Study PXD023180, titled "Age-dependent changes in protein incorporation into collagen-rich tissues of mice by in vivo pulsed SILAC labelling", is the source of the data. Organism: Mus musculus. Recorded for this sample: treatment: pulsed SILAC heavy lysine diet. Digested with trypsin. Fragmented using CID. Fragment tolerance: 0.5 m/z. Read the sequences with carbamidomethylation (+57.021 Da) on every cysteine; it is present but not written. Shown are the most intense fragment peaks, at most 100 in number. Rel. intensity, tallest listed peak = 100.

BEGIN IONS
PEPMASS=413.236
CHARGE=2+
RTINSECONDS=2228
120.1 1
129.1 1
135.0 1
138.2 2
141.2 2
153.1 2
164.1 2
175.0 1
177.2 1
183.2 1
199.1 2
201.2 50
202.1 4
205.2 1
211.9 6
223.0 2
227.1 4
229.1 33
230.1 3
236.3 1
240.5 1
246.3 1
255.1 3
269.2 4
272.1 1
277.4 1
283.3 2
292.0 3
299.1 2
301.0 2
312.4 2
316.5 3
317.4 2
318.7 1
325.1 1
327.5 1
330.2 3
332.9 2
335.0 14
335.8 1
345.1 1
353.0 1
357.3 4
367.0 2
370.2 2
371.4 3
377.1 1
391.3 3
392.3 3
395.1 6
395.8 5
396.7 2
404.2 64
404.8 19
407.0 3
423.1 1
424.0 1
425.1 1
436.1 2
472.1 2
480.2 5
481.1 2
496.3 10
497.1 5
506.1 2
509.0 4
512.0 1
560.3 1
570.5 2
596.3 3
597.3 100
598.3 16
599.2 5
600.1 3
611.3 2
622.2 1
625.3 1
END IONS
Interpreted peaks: y4 (496.3), y5 +T (597.3), b2 +DL (229.1), b3 +T (330.2), a2 (201.2), precursor-18(2+) (404.2), y5+i (598.3)
Interpretation: DLTETLK[+6.0201], 0.90
Chemical formula: C29[13C]6H62N8O14 | Theoretical neutral mass: 824.4587 Da | Cleavages seen: 2 of 6 | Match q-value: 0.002 | Source protein: Annexin A8 (Anxa8, O35640) | Residues: 70-76 | Residues whose order the peaks leave open: D1-L2, E4-K7